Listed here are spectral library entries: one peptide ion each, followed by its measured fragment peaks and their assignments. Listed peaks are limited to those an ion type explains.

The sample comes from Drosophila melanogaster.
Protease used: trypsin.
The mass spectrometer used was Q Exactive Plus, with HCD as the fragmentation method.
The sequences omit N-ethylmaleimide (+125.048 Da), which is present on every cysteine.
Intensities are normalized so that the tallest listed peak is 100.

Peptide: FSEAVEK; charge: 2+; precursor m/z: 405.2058
60.045 3 immonium S
72.082 39 immonium V
84.081 12 immonium K-NH3
102.055 5 immonium E
120.081 100 immonium F
129.103 12 y1-H2O+
130.087 4 y1-NH3+
147.113 10 y1+
207.113 15 a2+
235.108 7 b2+
258.145 4 y2-H2O+
276.156 6 y2+
375.223 4 y3+
446.262 6 y4+
575.304 14 y5+
662.336 26 y6+
Reliability: 99%

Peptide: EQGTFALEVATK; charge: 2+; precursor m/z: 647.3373
102.055 19 a1+
120.081 32 immonium F
129.102 29 y1-H2O+
131.082 23 internal GT-CO
147.113 21 y1+
159.077 13 internal GT
240.098 78 b2-H2O+
241.082 15 b2-NH3+
248.160 21 y2+
258.108 34 b2+
297.119 18 b3-H2O+
319.198 39 y3+
398.167 38 b4-H2O+
418.267 28 y4+
545.235 15 b5-H2O+
547.309 34 y5+
616.272 12 b6-H2O+
660.393 60 y6+
731.430 100 y7+
878.499 77 y8+
979.546 17 y9+
1018.555 10 y10-H2O+
1036.568 84 y10+
Reliability: 99%